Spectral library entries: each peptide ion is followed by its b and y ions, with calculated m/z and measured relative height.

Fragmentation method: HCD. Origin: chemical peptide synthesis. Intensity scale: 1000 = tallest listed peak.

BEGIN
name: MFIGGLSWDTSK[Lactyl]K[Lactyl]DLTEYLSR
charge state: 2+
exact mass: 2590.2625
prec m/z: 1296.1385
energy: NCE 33
ProductMz | rel_int | label
175.119 | 439 | y1
262.151 | 366 | y2
279.116 | 873 | b2
375.235 | 329 | y3
392.200 | 110 | b3
506.243 | 286 | b5
538.298 | 623 | y4
619.327 | 85 | b6
667.341 | 401 | y5
706.359 | 91 | b7
768.389 | 667 | y6
881.473 | 956 | y7
996.500 | 961 | y8
1196.616 | 809 | y9
1396.732 | 453 | y10
1483.764 | 696 | y11
1584.812 | 947 | y12
1699.839 | 1000 | y13
1885.918 | 478 | y14
1972.950 | 650 | y15
END

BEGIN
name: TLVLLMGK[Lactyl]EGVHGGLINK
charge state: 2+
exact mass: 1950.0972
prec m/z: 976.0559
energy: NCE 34
ProductMz | rel_int | label
147.113 | 58 | y1
215.139 | 1000 | b2
261.156 | 243 | y2
314.207 | 913 | b3
374.240 | 64 | y3
427.292 | 391 | b4
487.324 | 18 | y4
540.376 | 80 | b5
544.345 | 70 | y5
601.367 | 243 | y6
640.852 | 30 | y12^2
706.372 | 47 | y13^2
738.426 | 327 | y7
762.914 | 30 | y14^2
819.456 | 22 | y15^2
837.494 | 40 | y8
894.516 | 218 | y9
1023.558 | 154 | y10
1223.674 | 84 | y11
1280.696 | 500 | y12
1350.745 | 15 | b12
1411.736 | 392 | y13
1524.820 | 192 | y14
1637.904 | 86 | y15
1736.973 | 29 | y16
END

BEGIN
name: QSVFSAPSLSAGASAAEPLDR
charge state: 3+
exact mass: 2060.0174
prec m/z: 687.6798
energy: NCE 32
ProductMz | rel_int | label
175.119 | 1000 | y1
216.098 | 380 | b2
315.166 | 441 | b3
386.203 | 39 | y7^2
462.235 | 249 | b4
500.283 | 752 | y4
529.267 | 197 | y11^2
620.304 | 47 | b6
629.325 | 345 | y5
700.362 | 601 | y6
721.368 | 36 | y15^2
771.400 | 400 | y7
858.432 | 648 | y8
917.473 | 38 | b9
929.469 | 111 | y9
986.490 | 769 | y10
1057.527 | 159 | y11
1132.563 | 94 | b12
1203.600 | 20 | b13
END

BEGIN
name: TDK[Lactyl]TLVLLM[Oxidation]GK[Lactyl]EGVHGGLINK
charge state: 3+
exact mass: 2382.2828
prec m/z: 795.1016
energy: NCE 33
ProductMz | rel_int | label
147.113 | 436 | y1
217.082 | 195 | b2
244.166 | 41 | y4^2
261.156 | 714 | y2
369.716 | 59 | y7^2
374.240 | 234 | y3
417.198 | 1000 | b3
422.245 | 32 | b7^2
487.324 | 31 | y4
518.246 | 344 | b4
544.345 | 136 | y5
601.367 | 572 | y6
612.341 | 80 | y11^2
631.330 | 180 | b5
640.852 | 286 | y12^2
714.369 | 460 | y13^2
730.398 | 209 | b6
738.426 | 703 | y7
770.911 | 566 | y14^2
827.453 | 692 | y15^2
837.494 | 106 | y8
843.482 | 81 | b7
876.987 | 485 | y16^2
894.516 | 561 | y9
933.529 | 281 | y17^2
984.053 | 149 | y18^2
1005.532 | 130 | b18^2
1023.558 | 538 | y10
1084.111 | 49 | y19^2
1103.602 | 91 | b9
1223.674 | 175 | y11
1280.696 | 929 | y12
1427.731 | 335 | y13
1540.815 | 152 | y14
1653.899 | 60 | y15
END

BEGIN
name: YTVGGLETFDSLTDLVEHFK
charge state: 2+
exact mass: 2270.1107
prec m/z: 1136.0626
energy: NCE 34
ProductMz | rel_int | label
147.113 | 166 | y1
265.118 | 617 | b2
294.181 | 385 | y2
364.187 | 26 | b3
421.208 | 80 | b4
431.240 | 1000 | y3
478.230 | 113 | b5
560.283 | 805 | y4
591.314 | 62 | b6
659.351 | 399 | y5
720.356 | 26 | b7
772.435 | 499 | y6
887.462 | 235 | y7
897.451 | 25 | y15^2
954.473 | 49 | y17^2
988.510 | 441 | y8
1101.594 | 167 | y9
1188.626 | 479 | y10
1303.653 | 407 | y11
1450.721 | 289 | y12
1551.769 | 323 | y13
1680.812 | 164 | y14
1850.917 | 34 | y16
1907.938 | 49 | y17
END

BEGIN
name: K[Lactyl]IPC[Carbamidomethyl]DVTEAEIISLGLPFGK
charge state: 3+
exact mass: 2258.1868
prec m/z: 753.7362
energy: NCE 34
ProductMz | rel_int | label
147.113 | 146 | y1
204.134 | 245 | y2
314.207 | 175 | b2
351.203 | 116 | y3
366.226 | 43 | y7^2
411.260 | 49 | b3
448.255 | 1000 | y4
561.340 | 108 | y5
618.361 | 364 | y6
731.445 | 147 | y7
818.477 | 393 | y8
931.561 | 178 | y9
1044.645 | 54 | y10
END

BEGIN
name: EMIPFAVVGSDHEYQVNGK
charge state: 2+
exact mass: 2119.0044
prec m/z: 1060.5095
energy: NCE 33
ProductMz | rel_int | label
147.113 | 97 | y1
204.134 | 198 | y2
261.090 | 1000 | b2
318.177 | 481 | y3
374.174 | 101 | b3
417.246 | 189 | y4
471.227 | 34 | b4
545.304 | 104 | y5
617.278 | 61 | y11^2
666.813 | 104 | y12^2
689.333 | 55 | b6
708.367 | 253 | y6
716.347 | 53 | y13^2
751.865 | 135 | y14^2
788.401 | 36 | b7
825.400 | 57 | y15^2
837.410 | 134 | y7
873.926 | 395 | y16^2
887.470 | 40 | b8
974.469 | 346 | y8
987.457 | 34 | b18^2
1089.496 | 108 | y9
1176.528 | 184 | y10
1233.549 | 791 | y11
1332.618 | 688 | y12
1412.651 | 39 | b13
1431.686 | 307 | y13
1502.723 | 164 | y14
1649.792 | 85 | y15
1703.773 | 22 | b15
1746.845 | 334 | y16
END

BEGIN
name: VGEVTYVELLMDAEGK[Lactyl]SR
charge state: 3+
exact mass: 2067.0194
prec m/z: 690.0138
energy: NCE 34
ProductMz | rel_int | label
157.097 | 80 | b2
175.119 | 137 | y1
262.151 | 155 | y2
286.140 | 174 | b3
385.208 | 60 | b4
462.267 | 91 | y3
486.256 | 46 | b5
519.289 | 797 | y4
648.331 | 514 | y5
649.319 | 213 | b6
719.368 | 599 | y6
748.388 | 85 | b7
834.395 | 1000 | y7
877.430 | 240 | b8
965.436 | 708 | y8
990.514 | 171 | b9
1078.520 | 224 | y9
1103.598 | 39 | b10
1191.604 | 55 | y10
1320.646 | 42 | y11
1419.715 | 20 | y12
END